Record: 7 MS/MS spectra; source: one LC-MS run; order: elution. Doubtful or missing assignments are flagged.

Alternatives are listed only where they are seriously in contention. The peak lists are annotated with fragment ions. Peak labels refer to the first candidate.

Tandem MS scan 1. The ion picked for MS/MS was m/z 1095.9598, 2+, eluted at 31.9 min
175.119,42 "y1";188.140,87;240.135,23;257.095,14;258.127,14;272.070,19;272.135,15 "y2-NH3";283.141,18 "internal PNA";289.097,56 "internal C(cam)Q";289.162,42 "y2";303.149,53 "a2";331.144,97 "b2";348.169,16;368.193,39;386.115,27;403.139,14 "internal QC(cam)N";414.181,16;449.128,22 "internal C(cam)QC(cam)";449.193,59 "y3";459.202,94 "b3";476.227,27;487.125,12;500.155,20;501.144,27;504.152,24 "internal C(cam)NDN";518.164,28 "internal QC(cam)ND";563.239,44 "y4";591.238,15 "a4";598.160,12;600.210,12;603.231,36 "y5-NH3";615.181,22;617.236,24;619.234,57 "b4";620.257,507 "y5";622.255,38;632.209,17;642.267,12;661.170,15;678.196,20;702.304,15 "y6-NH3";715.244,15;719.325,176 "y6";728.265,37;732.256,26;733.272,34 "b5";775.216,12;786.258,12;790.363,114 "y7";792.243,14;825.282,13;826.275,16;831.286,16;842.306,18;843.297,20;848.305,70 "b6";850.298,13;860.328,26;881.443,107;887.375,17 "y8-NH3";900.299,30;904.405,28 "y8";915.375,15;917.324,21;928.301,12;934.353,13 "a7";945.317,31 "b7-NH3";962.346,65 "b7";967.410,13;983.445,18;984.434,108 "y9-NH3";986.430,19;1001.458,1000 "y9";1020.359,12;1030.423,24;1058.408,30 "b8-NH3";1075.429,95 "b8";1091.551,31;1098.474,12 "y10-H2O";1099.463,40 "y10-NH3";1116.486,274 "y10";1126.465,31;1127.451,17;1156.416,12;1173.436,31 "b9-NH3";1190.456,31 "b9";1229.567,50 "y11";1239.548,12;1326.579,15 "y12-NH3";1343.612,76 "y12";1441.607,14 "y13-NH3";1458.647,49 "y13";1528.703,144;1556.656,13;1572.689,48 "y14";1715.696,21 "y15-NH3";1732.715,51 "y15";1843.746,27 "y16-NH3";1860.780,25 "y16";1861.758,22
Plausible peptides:
- (cam)-LC(cam)QC(cam)NDNIDPNAVGNC(cam)NR: fair, 80%

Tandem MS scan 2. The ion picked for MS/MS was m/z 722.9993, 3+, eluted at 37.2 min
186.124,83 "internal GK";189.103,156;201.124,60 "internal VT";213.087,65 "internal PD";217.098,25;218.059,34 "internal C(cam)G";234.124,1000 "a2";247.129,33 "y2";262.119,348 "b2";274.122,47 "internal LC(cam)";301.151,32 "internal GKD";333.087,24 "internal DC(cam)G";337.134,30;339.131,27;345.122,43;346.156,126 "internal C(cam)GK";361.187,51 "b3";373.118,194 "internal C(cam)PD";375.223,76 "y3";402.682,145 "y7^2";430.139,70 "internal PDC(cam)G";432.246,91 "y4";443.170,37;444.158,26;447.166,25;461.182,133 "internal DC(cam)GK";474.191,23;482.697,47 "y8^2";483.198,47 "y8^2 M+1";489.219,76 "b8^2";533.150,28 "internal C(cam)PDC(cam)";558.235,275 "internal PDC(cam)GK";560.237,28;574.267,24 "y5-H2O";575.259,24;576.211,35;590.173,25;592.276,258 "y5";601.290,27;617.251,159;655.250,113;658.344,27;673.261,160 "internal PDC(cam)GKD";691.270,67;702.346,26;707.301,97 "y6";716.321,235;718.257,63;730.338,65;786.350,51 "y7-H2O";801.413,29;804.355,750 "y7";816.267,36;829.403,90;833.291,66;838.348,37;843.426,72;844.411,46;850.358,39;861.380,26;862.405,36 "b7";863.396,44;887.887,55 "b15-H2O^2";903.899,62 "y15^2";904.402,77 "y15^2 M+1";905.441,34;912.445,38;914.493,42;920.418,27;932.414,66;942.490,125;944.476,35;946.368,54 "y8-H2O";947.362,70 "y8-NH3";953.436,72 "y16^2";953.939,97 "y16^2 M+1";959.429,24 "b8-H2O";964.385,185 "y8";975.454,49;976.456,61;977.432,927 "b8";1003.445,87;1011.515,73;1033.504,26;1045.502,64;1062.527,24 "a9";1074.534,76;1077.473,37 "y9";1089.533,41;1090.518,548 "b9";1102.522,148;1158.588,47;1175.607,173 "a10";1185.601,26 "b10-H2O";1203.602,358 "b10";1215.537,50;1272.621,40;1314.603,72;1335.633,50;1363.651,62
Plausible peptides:
- (cam)-GFVTERDDILC(cam)PDC(cam)GKDI: fair, 65%

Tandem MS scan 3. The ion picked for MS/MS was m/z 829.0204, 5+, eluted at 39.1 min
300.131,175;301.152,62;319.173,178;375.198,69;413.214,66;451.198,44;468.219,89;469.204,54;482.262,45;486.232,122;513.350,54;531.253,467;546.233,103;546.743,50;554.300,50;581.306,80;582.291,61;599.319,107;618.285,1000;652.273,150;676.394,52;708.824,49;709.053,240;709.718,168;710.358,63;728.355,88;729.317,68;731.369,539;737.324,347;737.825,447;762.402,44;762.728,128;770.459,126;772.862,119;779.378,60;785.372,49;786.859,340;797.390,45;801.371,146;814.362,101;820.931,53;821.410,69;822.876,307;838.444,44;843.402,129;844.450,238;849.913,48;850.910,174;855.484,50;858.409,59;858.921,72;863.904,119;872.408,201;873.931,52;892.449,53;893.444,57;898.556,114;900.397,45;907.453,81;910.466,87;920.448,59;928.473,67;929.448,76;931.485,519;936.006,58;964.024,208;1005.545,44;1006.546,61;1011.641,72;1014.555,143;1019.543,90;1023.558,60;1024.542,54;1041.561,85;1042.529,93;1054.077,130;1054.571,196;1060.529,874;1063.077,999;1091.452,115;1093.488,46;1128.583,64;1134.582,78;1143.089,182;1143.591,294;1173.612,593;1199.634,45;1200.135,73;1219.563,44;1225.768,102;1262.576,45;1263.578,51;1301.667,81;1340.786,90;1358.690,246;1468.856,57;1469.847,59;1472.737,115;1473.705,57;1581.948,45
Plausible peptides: unidentified

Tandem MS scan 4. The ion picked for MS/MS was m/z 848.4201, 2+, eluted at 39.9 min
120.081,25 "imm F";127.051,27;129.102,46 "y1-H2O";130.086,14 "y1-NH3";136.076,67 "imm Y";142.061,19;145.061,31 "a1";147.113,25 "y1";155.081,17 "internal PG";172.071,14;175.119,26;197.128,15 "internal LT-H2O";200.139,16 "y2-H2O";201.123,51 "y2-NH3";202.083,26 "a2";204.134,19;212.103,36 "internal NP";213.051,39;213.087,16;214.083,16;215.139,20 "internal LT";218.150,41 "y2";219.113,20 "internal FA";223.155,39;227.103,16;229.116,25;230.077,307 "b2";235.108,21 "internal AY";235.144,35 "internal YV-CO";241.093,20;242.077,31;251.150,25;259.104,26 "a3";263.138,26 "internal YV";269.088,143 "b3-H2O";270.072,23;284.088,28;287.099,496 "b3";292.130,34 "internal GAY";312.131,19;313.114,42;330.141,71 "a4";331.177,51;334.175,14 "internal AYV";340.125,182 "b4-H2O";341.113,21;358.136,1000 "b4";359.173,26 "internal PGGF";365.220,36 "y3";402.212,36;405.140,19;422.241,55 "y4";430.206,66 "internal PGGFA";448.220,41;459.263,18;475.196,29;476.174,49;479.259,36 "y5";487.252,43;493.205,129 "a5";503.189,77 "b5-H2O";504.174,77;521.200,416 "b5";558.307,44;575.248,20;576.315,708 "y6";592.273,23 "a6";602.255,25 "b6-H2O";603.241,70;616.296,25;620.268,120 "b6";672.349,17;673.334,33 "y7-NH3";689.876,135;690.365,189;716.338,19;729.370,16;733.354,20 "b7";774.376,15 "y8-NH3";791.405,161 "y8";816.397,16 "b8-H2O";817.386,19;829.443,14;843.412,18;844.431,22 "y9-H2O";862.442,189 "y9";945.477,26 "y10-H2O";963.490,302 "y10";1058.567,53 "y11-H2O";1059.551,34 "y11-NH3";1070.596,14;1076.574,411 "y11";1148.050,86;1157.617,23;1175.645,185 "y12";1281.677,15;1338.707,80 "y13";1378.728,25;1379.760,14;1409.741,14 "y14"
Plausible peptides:
- (cam)-DGGAYVLTATNPGGFAK: tentative, 40%
- D(cam)GGAYVLTATNPGGFAK: speculative, 15%

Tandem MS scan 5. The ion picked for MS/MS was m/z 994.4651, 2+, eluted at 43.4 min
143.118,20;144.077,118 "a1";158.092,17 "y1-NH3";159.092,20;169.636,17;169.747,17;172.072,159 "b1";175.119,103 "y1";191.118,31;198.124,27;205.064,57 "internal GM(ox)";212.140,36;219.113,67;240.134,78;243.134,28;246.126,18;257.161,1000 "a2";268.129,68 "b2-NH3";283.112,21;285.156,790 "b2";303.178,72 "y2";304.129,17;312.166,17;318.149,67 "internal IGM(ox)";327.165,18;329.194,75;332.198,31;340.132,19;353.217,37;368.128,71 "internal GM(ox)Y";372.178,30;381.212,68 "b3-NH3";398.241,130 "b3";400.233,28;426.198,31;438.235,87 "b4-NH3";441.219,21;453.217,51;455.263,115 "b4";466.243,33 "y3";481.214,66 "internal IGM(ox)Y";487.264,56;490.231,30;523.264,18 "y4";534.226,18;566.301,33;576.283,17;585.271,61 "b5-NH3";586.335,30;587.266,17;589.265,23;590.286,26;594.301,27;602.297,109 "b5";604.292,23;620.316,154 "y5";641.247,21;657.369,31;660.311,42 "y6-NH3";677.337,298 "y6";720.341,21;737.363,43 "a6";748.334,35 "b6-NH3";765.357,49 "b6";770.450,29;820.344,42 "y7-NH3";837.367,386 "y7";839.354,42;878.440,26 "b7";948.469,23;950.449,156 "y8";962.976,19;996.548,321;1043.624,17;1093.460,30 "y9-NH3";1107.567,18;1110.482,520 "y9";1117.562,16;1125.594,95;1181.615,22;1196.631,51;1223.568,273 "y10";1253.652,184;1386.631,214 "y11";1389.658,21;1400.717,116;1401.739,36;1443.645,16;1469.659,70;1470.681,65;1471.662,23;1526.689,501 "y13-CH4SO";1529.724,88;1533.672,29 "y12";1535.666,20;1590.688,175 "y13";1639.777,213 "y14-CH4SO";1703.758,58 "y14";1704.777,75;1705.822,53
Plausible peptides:
- (cam)-NLIGM(ox)YIC(cam)IC(cam)GPGYQR: fair, 65%

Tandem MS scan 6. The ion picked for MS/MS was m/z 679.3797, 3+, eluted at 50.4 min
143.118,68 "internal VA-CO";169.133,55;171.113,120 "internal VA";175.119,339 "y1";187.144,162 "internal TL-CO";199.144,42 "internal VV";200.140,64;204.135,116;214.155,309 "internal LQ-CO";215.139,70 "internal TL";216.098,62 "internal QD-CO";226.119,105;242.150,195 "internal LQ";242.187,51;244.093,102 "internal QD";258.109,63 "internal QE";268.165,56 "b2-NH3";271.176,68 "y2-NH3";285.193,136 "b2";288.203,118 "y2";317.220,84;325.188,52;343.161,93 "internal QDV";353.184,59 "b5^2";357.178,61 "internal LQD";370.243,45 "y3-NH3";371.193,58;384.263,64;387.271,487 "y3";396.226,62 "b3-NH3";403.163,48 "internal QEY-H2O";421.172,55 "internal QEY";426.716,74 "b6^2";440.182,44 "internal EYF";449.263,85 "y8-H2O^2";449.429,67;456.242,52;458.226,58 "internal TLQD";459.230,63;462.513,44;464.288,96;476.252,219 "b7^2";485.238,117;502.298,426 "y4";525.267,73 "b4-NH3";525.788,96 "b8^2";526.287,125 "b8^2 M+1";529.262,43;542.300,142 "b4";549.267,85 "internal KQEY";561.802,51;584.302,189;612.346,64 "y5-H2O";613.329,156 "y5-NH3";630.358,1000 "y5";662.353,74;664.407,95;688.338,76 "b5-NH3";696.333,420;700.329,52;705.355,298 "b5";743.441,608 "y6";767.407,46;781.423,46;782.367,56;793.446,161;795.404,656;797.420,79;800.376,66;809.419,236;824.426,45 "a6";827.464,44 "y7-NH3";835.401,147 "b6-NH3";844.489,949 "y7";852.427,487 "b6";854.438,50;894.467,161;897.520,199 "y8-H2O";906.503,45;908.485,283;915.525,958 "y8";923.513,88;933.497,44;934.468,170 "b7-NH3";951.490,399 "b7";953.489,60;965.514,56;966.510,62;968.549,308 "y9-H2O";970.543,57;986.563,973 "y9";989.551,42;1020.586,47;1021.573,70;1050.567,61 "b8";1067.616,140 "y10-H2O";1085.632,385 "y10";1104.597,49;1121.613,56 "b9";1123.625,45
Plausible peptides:
- (carb)-LKQEYFVVAATLQDVIR: good, 85%

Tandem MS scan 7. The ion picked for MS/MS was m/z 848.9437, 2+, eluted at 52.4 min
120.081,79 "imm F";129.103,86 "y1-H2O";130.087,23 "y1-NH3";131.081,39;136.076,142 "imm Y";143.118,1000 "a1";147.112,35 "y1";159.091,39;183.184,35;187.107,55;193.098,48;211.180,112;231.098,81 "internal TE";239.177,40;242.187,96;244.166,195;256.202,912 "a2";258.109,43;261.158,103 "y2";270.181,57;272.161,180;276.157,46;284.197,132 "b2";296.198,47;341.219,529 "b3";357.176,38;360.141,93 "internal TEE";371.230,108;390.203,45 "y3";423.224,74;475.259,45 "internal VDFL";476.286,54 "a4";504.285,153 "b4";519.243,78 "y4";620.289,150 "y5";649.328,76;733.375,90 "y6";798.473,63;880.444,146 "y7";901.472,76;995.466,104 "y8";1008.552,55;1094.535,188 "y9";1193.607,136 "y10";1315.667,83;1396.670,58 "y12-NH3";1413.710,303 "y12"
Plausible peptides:
- (cam)-IIGYVVDFLTEENK: fair, 70%

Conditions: Sample: Sus scrofa domesticus. Decellularized porcine heart extracellular matrix (HEM) hydrogel, used as a scaffold for engineered human cardiac tissues, was profiled by bottom-up proteomics. The design tests reproducibility across production batches from one donor (A#1–A#3) and across different donor hearts (A, B, C). Recorded for this sample: material: decellularized heart extracellular matrix hydrogel. Digestion was done with trypsin. Measured on Q Exactive HF (HCD).